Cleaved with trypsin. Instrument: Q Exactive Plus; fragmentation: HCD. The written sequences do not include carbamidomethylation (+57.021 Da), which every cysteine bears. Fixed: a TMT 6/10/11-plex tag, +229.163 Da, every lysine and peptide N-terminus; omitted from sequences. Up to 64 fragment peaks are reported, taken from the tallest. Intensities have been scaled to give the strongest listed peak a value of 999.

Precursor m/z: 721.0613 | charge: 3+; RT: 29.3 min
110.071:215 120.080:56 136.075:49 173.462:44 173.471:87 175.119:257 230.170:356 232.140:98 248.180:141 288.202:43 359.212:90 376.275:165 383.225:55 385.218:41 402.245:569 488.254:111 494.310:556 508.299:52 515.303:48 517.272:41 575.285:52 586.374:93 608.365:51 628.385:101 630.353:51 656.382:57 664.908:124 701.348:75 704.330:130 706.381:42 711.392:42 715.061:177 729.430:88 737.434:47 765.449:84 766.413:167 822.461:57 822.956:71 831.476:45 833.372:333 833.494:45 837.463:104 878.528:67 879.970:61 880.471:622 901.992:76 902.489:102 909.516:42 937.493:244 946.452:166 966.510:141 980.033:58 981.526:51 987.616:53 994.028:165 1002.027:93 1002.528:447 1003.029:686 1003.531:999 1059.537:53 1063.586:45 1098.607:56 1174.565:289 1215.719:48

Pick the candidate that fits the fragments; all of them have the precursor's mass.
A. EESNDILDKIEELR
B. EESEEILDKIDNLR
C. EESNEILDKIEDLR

Candidate B: EESEEILDKIDNLR. Matched b and y ions per candidate: 9 for A, 26 for B and 10 for C.

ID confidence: 99%
Ions assigned: [(880.471, "b11(2+)"), (402.245, "y3"), (494.310, "y6(2+)"), (230.170, "cleaved tag"), (833.372, "b5"), (1174.565, "b8"), (175.119, "y1"), (937.493, "b12(2+)"), (715.061, "p-H2O(3+)"), (766.413, "b9(2+)"), (946.452, "b6"), (994.028, "b13(2+)"), (704.330, "b4"), (664.908, "y9(2+)"), (488.254, "b2"), (837.463, "y12(2+)"), (902.489, "y13(2+) 13C"), (586.374, "internal-LDK"), (359.212, "b1"), (729.430, "y10(2+)"), (901.992, "y13(2+)"), (822.956, "b10(2+)"), (1059.537, "b7"), (987.616, "y6"), (575.285, "b3"), (630.353, "y5"), (608.365, "y8(2+)"), (1215.719, "y8"), (288.202, "y2"), (517.272, "y4"), (385.218, "y3-NH3")]